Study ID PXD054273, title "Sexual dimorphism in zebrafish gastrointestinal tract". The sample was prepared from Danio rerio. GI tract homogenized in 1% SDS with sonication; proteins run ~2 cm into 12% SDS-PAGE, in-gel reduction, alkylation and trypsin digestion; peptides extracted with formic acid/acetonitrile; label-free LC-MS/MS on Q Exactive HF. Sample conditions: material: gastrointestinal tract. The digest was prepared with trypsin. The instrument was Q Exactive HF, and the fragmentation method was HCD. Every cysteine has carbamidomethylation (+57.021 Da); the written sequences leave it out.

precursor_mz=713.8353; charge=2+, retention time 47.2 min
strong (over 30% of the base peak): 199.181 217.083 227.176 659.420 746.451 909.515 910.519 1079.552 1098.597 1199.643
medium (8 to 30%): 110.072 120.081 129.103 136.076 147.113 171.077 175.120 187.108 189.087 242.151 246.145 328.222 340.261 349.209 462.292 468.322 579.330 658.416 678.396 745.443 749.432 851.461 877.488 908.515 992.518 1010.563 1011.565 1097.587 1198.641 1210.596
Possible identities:
* SEMSDQAVQYLR - 99%
PTMs: none; Chemical formula: C59H95N17O22S; Precursor error: +0.2 ppm; Explained intensity: 23%; From protein: Trehalase (treh, A0A8M1PUG5); Protein positions: 427-438; Precursor neutral mass: 1425.656 Da
Annotation:
1079.552 y9
217.083 b2
189.087 a2
992.518 y8
749.432 y6
678.396 y5
1210.596 y10
877.488 y7
579.330 y4
136.076 Y immonium
175.120 y1
Likely interfering peptide: LLTSTYSPVLTTK (2+), giving y1 147.113, b2 227.176, b3 328.222, y3 349.209, y4 462.292, y6 658.416, y7 745.443, y8 908.515